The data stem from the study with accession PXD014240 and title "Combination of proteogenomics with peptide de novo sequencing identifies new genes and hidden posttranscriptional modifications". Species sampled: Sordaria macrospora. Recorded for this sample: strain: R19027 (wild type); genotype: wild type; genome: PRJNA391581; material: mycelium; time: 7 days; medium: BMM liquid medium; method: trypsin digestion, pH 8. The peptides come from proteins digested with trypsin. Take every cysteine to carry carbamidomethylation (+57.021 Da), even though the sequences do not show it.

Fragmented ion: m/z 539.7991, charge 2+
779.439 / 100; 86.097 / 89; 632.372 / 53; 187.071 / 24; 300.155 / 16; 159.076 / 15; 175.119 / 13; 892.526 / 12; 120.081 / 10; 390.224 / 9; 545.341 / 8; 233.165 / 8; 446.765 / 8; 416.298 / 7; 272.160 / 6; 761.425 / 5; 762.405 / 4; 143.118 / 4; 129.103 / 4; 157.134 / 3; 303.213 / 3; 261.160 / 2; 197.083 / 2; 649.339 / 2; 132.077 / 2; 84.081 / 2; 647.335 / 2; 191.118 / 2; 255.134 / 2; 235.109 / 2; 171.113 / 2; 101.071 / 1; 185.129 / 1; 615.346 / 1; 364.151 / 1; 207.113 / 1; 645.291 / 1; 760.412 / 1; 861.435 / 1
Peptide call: DAIFSELKR, 99%
PTMs: none; Formula: C48H79N13O15; Monoisotopic mass: 1077.5819 Da; Precursor mass error: +1.7 ppm; Explained intensity: 93%; Bonds covered: 7 of 8; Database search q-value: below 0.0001; Organism: Sordaria macrospora; Measured neutral mass: 1077.584 Da; Order taken from the database: D1-A2
Identified fragments: y6 = 779.439, imm(L/I) = 86.097, y5 = 632.372, b2 = 187.071, b3 = 300.155, a2 = 159.076, y1 = 175.119, y7 = 892.526, imm(F) = 120.081, y6(2+) = 390.224, y4 = 545.341, internal IF-CO = 233.165, y7(2+) = 446.765, y3 = 416.298, a3 = 272.160, y6-H2O = 761.425, internal AI-CO = 157.134, y2 = 303.213, internal IF = 261.160, imm(K-NH3) = 84.081, internal FS = 235.109, internal AI = 185.129, y5-NH3 = 615.346, internal FSE = 364.151, internal FS-CO = 207.113, b6-H2O = 645.291